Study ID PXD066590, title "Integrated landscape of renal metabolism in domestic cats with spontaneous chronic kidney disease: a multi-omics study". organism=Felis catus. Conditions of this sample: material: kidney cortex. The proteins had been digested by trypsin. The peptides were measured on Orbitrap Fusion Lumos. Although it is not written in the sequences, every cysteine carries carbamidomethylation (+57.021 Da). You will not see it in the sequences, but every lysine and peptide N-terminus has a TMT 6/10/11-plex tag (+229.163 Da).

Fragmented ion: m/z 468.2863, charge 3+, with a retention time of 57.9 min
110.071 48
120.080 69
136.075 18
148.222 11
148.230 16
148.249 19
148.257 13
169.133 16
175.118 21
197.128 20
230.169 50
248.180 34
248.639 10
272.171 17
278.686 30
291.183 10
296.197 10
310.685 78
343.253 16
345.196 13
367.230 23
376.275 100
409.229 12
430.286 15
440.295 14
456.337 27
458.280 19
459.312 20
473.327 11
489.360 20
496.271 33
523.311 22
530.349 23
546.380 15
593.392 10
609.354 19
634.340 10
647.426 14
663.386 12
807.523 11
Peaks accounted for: 376.275 [y1+ +K], 489.360 [y2+ +I], 546.380 [y3+ +G], 647.426 [y4+ +T], 367.230 [b1+ +H], 496.271 [b2+ +E], 248.639 [b2++], 609.354 [b3+ +L], 110.071 [imm H], 120.080 [imm F], 230.169 [whole tag]
Suggested sequence: HELFTGIK
Est. probability: 99%
Modifications: only the fixed ones
Elemental formula: C60[13C]8H109N13[15N]2O16
Monoisotopic mass: 1401.8386 Da
Precursor error: -1.1 ppm
Share of listed intensity explained: 42%
Bond coverage: 7 of 7
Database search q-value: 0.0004
Protein: phenylalanine--tRNA ligase (FARS2, A0ABI7XXV9)
Position in protein: 203-210
Organism: Felis catus